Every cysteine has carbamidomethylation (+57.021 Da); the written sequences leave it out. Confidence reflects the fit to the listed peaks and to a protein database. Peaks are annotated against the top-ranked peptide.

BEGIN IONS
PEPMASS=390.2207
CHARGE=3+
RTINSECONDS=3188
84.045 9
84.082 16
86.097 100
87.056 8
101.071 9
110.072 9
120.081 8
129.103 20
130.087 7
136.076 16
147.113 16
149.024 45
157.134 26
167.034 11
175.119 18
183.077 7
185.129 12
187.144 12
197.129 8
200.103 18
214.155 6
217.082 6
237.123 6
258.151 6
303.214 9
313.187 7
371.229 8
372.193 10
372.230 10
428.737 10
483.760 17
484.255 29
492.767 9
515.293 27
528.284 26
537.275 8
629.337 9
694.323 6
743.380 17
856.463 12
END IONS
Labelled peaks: 84.045 imm(Q-NH3), 84.082 imm(K-NH3), 86.097 imm(L/I), 87.056 imm(N), 101.071 imm(Q), 129.103 y1-H2O, 130.087 y1-NH3, 147.113 y1, 157.134 a2, 185.129 b2, 200.103 internal-AQ, 258.151 y4 2+, 303.214 y2, 313.187 b3, 372.193 y6 2+, 428.737 y7 2+, 483.760 y8-H2O 2+, 484.255 y8-NH3 2+, 492.767 y8 2+, 515.293 y4, 528.284 y9 2+, 629.337 y5, 743.380 y6, 856.463 y7
Peptide call: LAQLNNPDRK
How sure: secure
Modifications: none | Chemical formula: C49H85N17O16 | Calculated monoisotopic mass: 1167.6360 Da | Explained intensity: 70% | Backbone bonds with an ion: 8 of 9 | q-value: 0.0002 | Organism: Saccharomyces cerevisiae

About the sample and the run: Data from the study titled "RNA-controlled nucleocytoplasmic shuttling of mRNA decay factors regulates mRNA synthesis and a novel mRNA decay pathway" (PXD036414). Derived from Saccharomyces cerevisiae. Experimental condition: treatment: anti-FLAG pull-down (bait Xrn1-FLAG); extract: SDS-PAGE in-gel tryptic digest. The digesting enzyme was trypsin. Spectra were acquired by HCD fragmentation; the instrument was Q Exactive.